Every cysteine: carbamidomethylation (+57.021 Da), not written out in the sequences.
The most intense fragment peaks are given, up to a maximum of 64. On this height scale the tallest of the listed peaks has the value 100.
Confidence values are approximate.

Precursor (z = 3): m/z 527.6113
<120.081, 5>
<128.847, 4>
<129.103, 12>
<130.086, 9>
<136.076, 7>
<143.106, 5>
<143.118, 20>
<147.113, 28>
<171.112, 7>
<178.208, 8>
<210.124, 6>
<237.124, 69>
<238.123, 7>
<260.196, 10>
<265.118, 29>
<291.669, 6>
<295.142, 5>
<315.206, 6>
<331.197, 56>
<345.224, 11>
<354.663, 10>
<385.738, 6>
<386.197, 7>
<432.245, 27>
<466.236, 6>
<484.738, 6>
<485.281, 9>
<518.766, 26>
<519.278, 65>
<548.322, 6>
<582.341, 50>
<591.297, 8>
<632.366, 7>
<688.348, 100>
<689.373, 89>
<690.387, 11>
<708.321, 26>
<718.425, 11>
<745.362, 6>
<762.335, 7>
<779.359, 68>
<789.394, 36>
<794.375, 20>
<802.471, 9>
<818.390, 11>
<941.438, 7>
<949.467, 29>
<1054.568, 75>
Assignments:
147.113 y1
331.197 y3
432.245 y4
519.278 y5
632.366 y6
689.373 y7
802.471 y8
708.321 b6
354.663 b6²⁺
779.359 b7
949.467 b9
129.103 y1-H2O
130.086 y1-NH3
762.335 b7-NH3
466.236 b9-H2O²⁺
143.118 int LG-CO
171.112 int LG
136.076 imm Y
Potential peptides:
* KTGYEEALGISTPSK (prob. 99%)
Elemental formula: C69H113N17O25
Theoretical neutral mass: 1579.8094 Da
Precursor error: +1.7 ppm
Explained intensity: 46%
Cleavages seen: 8 of 14
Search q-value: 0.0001
Order not shown by the fragments: K1-E6, P13-S14

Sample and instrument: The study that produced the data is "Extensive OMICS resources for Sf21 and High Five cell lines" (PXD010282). Organisms in this study: Spodoptera frugiperda and Trichoplusia ni. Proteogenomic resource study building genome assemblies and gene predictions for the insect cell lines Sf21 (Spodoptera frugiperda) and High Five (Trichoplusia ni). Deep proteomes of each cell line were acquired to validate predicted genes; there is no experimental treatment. Recorded for this sample: strain: High Five; material: cells; extract: tryptic peptides, high pH reversed-phase prefractionated; method: MaxQuant Andromeda peak list, HCD FTMS. The digesting enzyme was trypsin. The software merged each recognised isotope cluster into one peak at charge 1.